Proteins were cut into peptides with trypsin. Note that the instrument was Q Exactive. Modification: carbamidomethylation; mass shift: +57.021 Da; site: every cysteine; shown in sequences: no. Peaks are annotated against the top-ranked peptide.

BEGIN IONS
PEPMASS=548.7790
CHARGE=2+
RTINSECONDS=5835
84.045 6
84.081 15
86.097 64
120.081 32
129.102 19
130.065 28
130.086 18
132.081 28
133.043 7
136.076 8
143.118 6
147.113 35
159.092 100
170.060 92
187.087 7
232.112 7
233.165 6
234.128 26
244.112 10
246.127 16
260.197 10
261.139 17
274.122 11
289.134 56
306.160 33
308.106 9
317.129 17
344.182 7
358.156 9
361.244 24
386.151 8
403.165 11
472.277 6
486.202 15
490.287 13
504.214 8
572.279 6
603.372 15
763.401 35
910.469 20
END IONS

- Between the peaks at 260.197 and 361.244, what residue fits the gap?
  That is a gap of 101.047, so it matches threonine (T) (residue mass 101.048).

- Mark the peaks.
  147.113 is y1 +K, 260.197 is y2 +I, 361.244 is y3 +T, 490.287 is y4 +E, 603.372 is y5 +I, 763.401 is y6 +C, 910.469 is y7 +F, 129.102 is y1-H2O, 130.086 is y1-NH3, 472.277 is y4-H2O, 306.160 is a2, 246.127 is internal CI-CO, 274.122 is internal CI, 308.106 is internal FC, 344.182 is internal IET, 403.165 is internal CIE, 504.214 is internal CIET, 84.045 is immonium E-H2O, 84.081 is immonium K-NH3, 86.097 is immonium L/I, 120.081 is immonium F, 133.043 is immonium C(cam), 159.092 is immonium W

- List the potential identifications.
  WFCIETIK, 0.99